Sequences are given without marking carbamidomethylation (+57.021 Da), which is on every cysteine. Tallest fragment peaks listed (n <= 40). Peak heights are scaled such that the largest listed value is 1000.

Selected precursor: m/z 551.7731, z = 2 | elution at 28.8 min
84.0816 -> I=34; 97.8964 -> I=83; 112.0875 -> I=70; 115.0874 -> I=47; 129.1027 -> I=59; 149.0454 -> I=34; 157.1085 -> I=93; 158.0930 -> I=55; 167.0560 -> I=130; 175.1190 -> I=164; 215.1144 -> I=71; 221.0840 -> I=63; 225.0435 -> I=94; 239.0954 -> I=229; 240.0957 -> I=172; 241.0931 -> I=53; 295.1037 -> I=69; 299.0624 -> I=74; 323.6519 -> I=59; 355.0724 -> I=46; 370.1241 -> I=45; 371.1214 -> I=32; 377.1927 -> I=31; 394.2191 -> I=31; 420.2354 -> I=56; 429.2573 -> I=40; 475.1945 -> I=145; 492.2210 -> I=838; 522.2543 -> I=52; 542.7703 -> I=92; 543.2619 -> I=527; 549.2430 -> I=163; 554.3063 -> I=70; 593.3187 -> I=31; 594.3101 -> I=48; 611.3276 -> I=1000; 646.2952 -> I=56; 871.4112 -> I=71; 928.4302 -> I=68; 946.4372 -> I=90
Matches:
#1 RGYDGPPQGR - 99%
Molecular formula: C46H71N17O15
Theoretical neutral mass: 1101.5316 Da
Mass error: +0.1 ppm
Intensity explained: 71%
Bonds covered: 7 of 9
Residues the ladder does not order: G2-Y3, P7-Q8
Ions assigned: 611.3276 y6 | 492.2210 b4 | 543.2619 parent-NH3(2+) | 175.1190 y1 | 549.2430 b5 | 475.1945 b4-NH3 | 157.1085 y1-H2O | 542.7703 parent-H2O(2+) | 946.4372 y9 | 215.1144 y2-NH3 | 871.4112 b8 | 554.3063 y5 | 112.0875 imm. R-NH3 | 928.4302 b9 | 323.6519 b6(2+) | 646.2952 b6 | 158.0930 y1-NH3 | 377.1927 b3

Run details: The sample was obtained from Arabidopsis thaliana. Digested with trypsin. Acquisition instrument: Q Exactive.